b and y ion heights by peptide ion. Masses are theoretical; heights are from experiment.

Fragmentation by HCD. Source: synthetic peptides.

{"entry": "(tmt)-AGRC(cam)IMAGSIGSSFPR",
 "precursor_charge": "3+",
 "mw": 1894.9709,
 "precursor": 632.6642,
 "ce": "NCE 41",
 "peaks": [[120.081,0.96,"imm F"],[175.119,1.00,"y1"],[257.669,0.41,"b3^2+"],[272.172,0.62,"y2"],[301.207,0.14,"b1"],[337.684,0.26,"b4^2+"],[358.229,0.09,"b2"],[394.226,0.04,"b5^2+"],[419.240,0.12,"y3"],[459.746,0.17,"b6^2+"],[506.272,0.12,"y4"],[514.330,0.14,"b3"],[523.775,0.19,"b8^2+"],[567.292,0.65,"b9^2+"],[593.304,0.16,"y5"],[623.833,0.14,"b10^2+"],[650.326,0.61,"y6"],[652.344,0.58,"b11^2+"],[695.860,0.25,"b12^2+"],[739.376,0.10,"b13^2+"],[763.410,0.17,"y7"],[787.445,0.07,"b5"],[850.442,0.13,"y8"],[861.437,0.07,"b15^2+"],[907.463,0.36,"y9"],[918.485,0.07,"b6"],[978.500,0.35,"y10"],[1109.541,0.22,"y11"],[1133.576,0.09,"b9"],[1222.625,0.09,"y12"],[1382.656,0.04,"y13"]]}

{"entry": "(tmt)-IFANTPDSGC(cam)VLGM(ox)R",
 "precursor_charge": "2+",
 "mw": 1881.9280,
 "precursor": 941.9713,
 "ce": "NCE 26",
 "peaks": [[175.119,0.20,"y1"],[343.254,0.92,"b1"],[379.176,0.09,"y3"],[490.323,0.42,"b2"],[492.260,0.06,"y4"],[561.360,0.35,"b3"],[675.403,0.36,"b4"],[776.450,0.72,"b5"],[895.412,0.71,"y8"],[988.530,1.00,"b7"],[1075.562,0.05,"b8"],[1107.492,0.53,"y10"],[1208.540,0.16,"y11"],[1292.614,0.10,"b10"],[1322.583,0.17,"y12"],[1391.683,0.11,"b11"],[1393.620,0.20,"y13"],[1504.767,0.18,"b12"],[1540.688,0.38,"y14"]]}

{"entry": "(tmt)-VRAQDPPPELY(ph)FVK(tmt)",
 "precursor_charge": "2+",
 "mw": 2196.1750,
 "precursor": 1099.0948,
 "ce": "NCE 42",
 "peaks": [[329.239,0.08,"b1"],[376.276,0.23,"y1"],[475.344,0.07,"y2"],[485.340,0.09,"b2"],[497.288,0.02,"b7^2+"],[556.377,0.04,"b3"],[610.335,0.02,"b9^2+"],[622.413,0.06,"y3"],[666.877,0.01,"b10^2+"],[684.435,0.10,"b4"],[799.462,1.00,"b5"],[865.442,0.02,"y4"],[978.526,0.01,"y5"],[1204.622,0.03,"y7"],[1301.674,0.02,"y8"],[1398.727,0.01,"y9"]]}

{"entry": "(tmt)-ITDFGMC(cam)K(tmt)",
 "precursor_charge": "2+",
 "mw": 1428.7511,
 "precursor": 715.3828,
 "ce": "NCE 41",
 "peaks": [[343.254,0.55,"b1"],[376.276,0.43,"y1"],[444.302,0.17,"b2"],[536.306,0.34,"y2"],[559.329,1.00,"b3"],[667.347,0.12,"y3"],[706.397,0.16,"b4"],[724.368,0.23,"y4"],[763.419,0.31,"b5"],[871.437,0.29,"y5"],[894.459,0.07,"b6"],[986.464,0.08,"y6"],[1054.490,0.02,"b7"],[1087.511,0.13,"y7"]]}

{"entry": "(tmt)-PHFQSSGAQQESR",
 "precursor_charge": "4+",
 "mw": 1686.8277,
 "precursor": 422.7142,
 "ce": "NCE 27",
 "peaks": [[175.119,0.10,"y1"],[260.130,0.02,"y4^2+"],[262.151,0.52,"y2"],[391.194,0.56,"y3"],[413.724,0.04,"b5^2+"],[457.240,0.08,"b6^2+"],[485.751,0.85,"b7^2+"],[519.252,0.41,"y4"],[521.269,1.00,"b8^2+"],[585.299,0.47,"b9^2+"],[649.328,0.06,"b10^2+"]]}

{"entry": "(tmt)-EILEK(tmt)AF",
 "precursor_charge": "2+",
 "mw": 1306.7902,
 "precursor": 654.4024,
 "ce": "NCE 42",
 "peaks": [[166.086,0.19,"y1"],[359.213,1.00,"b1"],[472.297,0.87,"b2"],[536.344,0.43,"b5^2+"],[571.863,0.14,"b6^2+"],[585.381,0.54,"b3"],[594.381,0.27,"y3"],[714.424,0.47,"b4"],[723.424,0.33,"y4"],[836.508,0.34,"y5"],[949.592,0.26,"y6"]]}